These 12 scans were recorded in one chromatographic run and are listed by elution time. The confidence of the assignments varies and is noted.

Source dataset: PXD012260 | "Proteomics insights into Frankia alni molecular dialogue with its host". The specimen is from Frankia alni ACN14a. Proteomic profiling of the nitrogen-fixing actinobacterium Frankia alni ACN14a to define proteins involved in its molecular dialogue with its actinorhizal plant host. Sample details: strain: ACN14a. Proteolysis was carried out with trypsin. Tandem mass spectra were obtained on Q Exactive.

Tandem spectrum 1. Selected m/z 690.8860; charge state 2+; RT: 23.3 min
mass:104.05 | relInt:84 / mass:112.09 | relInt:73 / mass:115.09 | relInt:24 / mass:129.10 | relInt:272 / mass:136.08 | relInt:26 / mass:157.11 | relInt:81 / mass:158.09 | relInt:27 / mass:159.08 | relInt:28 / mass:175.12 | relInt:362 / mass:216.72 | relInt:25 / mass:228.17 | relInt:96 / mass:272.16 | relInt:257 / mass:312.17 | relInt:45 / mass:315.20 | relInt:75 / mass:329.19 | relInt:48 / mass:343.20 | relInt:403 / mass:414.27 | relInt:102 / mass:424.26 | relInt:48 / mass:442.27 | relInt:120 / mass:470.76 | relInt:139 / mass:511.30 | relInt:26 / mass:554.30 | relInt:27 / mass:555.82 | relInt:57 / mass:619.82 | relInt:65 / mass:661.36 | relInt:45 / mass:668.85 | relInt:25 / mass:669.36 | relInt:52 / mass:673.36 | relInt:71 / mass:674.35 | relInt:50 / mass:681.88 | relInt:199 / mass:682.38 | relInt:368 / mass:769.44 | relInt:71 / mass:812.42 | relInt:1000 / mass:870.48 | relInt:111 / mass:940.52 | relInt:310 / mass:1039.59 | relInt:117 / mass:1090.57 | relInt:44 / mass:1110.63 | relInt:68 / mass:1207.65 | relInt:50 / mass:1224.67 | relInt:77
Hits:
1) RPSGIPVTVNGQR	75%
Fragment annotation: 112.09 R-NH3 immonium | 157.11 y1-H2O | 158.09 y1-NH3 | 175.12 y1 | 511.30 b5 | 681.88 prec-H2O++ | 682.38 prec-NH3++ | 870.48 y8 | 1207.65 y12-NH3 | 1224.67 y12
Probable second peptide in the scan: TGLAVKPNTPVER (2+), giving 159.08 b2 | 272.16 b3 | 343.20 b4 | 442.27 b5 | 812.42 y7 | 940.52 y8 | 1039.59 y9 | 1110.63 y10

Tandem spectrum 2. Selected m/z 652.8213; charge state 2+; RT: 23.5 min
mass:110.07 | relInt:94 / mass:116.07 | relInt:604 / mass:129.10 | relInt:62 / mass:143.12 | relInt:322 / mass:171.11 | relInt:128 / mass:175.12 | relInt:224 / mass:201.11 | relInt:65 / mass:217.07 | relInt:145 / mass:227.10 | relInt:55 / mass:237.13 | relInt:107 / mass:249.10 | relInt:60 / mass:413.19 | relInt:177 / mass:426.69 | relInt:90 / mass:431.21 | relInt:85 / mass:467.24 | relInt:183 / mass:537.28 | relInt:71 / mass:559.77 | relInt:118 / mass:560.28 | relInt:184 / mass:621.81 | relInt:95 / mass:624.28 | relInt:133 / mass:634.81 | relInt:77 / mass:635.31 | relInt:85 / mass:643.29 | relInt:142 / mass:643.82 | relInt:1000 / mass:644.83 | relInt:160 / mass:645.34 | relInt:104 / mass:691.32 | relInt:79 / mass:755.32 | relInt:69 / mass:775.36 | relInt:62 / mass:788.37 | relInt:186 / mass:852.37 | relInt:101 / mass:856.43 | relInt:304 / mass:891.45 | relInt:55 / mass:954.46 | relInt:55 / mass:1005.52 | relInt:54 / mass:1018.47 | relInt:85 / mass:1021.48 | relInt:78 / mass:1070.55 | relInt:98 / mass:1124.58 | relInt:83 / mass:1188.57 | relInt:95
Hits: unidentified

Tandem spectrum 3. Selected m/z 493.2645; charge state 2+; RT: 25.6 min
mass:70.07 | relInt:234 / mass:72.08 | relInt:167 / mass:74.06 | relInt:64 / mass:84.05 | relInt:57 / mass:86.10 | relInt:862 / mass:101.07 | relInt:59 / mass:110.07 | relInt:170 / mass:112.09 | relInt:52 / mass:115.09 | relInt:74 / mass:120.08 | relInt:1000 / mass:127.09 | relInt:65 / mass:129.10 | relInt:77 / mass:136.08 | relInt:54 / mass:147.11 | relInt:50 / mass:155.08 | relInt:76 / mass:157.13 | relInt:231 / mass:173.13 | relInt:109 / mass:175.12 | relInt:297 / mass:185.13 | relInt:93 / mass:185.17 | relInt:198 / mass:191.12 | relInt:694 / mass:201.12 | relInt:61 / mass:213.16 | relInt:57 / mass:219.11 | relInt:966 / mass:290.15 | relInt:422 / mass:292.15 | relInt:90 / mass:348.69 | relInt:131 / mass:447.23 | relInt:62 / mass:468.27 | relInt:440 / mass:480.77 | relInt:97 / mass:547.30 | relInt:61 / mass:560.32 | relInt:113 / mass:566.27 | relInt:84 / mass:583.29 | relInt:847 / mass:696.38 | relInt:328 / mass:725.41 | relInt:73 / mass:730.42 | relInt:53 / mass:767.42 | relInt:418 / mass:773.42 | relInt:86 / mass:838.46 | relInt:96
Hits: none found

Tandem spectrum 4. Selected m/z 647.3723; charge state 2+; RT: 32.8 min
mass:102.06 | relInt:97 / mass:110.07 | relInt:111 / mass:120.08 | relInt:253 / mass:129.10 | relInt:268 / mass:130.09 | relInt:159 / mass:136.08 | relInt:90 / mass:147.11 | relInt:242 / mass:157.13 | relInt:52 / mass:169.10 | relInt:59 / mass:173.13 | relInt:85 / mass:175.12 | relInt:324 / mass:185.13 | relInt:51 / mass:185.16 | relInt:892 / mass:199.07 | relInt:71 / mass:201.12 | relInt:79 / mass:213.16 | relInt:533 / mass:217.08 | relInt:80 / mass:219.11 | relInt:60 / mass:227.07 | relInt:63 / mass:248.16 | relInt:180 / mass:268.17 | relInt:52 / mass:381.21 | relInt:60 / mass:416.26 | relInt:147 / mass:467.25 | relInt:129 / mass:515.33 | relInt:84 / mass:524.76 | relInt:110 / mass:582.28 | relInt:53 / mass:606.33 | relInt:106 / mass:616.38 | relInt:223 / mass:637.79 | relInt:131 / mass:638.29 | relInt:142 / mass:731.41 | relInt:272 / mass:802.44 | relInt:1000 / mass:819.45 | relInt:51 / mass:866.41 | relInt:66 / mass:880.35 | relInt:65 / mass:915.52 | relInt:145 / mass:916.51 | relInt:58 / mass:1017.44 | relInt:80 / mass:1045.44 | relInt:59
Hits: no reliable match

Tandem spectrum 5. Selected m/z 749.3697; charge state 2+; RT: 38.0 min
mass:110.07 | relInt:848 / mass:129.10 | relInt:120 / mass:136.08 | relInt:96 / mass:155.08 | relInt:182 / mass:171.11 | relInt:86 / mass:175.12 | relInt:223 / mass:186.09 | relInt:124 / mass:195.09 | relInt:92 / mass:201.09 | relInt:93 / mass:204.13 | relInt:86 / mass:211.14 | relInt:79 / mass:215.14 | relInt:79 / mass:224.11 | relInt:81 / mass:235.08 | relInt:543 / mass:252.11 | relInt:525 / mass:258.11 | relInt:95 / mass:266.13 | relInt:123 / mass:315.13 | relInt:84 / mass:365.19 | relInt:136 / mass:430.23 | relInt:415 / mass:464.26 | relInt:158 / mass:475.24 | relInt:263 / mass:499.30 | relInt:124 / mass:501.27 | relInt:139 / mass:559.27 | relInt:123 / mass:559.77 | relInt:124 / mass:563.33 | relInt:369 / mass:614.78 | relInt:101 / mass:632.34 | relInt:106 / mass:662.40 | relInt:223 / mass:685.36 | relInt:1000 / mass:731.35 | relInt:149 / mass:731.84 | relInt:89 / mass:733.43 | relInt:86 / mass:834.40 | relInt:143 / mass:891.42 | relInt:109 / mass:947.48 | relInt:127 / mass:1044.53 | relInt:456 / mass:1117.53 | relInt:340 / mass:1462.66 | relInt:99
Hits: unassigned

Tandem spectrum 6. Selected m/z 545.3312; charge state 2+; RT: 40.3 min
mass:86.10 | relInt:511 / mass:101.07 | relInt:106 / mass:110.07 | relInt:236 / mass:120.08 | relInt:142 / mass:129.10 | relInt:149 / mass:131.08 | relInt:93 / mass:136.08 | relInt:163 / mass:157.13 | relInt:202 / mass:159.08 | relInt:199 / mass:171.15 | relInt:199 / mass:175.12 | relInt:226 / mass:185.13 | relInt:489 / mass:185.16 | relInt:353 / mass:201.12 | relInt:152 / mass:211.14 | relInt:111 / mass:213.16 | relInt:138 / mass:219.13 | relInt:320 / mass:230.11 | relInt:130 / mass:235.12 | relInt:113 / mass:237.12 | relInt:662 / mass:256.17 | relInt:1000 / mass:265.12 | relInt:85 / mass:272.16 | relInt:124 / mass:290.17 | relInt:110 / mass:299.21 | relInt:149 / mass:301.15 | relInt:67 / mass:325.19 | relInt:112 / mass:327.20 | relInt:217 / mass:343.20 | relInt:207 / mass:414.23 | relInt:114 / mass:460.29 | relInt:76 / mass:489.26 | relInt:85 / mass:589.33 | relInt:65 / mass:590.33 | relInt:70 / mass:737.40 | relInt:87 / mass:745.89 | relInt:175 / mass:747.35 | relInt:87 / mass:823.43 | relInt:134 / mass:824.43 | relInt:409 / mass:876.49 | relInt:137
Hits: not identified

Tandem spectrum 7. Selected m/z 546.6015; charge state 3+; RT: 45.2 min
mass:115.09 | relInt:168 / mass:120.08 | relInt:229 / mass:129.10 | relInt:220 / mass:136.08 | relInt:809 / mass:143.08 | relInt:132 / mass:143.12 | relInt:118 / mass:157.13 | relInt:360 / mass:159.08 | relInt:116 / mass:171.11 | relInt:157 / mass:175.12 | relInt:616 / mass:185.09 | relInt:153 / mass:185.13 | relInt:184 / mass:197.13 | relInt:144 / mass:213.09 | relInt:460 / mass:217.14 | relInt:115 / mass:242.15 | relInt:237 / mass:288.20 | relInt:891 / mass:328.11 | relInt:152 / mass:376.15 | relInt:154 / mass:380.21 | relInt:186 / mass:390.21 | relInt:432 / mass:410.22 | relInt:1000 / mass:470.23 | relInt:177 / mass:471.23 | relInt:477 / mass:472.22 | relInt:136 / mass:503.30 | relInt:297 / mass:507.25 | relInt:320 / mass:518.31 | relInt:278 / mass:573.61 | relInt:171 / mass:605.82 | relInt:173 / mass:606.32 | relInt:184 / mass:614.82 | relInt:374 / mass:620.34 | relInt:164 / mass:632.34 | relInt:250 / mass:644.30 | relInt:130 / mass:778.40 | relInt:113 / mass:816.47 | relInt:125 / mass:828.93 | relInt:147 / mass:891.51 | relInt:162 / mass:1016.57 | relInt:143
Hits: not identified

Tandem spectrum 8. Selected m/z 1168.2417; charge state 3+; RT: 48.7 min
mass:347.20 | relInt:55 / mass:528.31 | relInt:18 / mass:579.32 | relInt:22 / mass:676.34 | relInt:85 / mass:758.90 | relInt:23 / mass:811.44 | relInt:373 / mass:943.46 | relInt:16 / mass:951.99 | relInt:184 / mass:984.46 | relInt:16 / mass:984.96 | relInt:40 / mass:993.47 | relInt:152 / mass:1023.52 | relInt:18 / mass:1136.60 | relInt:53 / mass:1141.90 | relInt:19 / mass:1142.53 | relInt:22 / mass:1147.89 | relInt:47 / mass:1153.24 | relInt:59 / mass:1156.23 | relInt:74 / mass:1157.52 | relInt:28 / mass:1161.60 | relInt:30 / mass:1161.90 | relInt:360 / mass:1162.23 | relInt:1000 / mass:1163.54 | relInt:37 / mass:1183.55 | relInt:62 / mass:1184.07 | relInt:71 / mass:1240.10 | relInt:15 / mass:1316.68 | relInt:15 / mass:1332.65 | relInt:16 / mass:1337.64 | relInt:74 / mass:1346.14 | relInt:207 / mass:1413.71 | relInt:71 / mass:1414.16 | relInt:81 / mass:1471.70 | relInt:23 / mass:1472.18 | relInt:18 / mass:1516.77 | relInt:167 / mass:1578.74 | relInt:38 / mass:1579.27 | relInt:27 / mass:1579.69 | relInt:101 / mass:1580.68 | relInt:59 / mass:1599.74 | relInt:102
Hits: none found

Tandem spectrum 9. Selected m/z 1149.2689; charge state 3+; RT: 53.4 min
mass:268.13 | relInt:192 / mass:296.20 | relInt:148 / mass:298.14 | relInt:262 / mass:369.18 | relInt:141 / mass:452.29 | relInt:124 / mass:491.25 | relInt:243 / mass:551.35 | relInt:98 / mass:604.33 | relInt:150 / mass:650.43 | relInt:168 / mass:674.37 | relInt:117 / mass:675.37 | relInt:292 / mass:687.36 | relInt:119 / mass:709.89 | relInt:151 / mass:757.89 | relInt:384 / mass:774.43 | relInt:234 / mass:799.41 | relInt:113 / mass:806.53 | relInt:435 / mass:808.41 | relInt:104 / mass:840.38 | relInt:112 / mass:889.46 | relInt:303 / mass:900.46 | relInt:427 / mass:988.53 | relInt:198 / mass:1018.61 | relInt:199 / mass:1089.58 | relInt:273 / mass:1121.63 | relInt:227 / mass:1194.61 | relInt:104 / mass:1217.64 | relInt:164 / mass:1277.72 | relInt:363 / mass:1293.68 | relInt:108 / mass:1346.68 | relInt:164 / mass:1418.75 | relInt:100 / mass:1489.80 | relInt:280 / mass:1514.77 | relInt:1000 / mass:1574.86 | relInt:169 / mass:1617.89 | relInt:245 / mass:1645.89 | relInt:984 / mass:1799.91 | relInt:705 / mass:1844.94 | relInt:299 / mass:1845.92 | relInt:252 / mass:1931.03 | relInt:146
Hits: unknown

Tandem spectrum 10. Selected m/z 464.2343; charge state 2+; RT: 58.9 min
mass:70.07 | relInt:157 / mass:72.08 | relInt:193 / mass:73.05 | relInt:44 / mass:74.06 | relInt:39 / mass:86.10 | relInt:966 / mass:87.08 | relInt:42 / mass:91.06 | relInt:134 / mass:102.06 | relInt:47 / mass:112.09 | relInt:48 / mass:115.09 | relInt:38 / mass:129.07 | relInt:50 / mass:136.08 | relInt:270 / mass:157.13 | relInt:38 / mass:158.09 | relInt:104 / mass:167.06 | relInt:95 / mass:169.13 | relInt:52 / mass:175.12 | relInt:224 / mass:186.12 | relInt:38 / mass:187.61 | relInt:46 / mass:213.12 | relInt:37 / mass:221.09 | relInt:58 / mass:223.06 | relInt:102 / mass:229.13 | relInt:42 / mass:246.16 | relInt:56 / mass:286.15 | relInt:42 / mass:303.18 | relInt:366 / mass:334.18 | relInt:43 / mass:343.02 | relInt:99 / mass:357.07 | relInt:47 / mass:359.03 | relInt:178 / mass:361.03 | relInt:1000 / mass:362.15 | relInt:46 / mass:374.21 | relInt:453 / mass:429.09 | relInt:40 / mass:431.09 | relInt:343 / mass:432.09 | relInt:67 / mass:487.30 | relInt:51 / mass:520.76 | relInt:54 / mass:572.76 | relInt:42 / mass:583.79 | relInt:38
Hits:
1) QAQPEQAR	25%
Fragment annotation: 70.07 P immonium | 102.06 E immonium | 112.09 R-NH3 immonium | 158.09 y1-NH3 | 175.12 y1 | 229.13 y2-NH3 | 246.16 y2 | 374.21 y3

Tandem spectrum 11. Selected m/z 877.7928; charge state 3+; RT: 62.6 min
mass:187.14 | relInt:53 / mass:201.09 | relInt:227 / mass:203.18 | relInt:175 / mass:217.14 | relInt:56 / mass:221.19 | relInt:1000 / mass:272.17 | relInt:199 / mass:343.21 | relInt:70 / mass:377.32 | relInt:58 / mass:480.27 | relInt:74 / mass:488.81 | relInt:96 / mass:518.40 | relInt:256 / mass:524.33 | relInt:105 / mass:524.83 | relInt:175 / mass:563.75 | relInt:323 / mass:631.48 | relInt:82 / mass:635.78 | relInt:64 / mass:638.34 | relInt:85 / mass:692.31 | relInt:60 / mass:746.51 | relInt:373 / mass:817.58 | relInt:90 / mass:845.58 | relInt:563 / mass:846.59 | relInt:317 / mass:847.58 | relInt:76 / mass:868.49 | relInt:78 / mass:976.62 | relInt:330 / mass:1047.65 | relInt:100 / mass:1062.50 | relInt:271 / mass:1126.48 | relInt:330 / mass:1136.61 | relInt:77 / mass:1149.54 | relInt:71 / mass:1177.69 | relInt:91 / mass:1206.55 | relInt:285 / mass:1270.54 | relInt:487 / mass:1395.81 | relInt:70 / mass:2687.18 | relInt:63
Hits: unidentified

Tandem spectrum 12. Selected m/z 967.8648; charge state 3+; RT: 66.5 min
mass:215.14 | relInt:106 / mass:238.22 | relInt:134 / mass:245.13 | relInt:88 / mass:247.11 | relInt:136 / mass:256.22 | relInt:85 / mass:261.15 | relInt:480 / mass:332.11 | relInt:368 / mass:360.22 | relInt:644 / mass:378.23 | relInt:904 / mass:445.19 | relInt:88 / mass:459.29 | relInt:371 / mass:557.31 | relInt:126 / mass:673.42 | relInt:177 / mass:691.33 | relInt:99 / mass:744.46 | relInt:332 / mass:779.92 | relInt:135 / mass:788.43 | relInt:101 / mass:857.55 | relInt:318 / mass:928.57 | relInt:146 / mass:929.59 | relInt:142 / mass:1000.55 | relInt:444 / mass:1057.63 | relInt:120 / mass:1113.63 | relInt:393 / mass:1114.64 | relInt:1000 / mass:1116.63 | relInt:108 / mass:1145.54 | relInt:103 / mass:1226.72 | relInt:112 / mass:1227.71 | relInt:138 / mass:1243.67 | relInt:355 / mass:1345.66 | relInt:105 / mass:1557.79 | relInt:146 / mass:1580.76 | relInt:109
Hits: none found
Several fragments fit a peptide of similar m/z: VM(ox)QTSKPLVIISEDVEGEALATLVVNK (3+), giving 247.11 b2 | 261.15 y2 | 360.22 y3 | 459.29 y4 | 673.42 y6 | 857.55 y8 | 1000.55 b9 | 1057.63 y10 | 1113.63 b10 | 1114.64 y11 | 1226.72 b11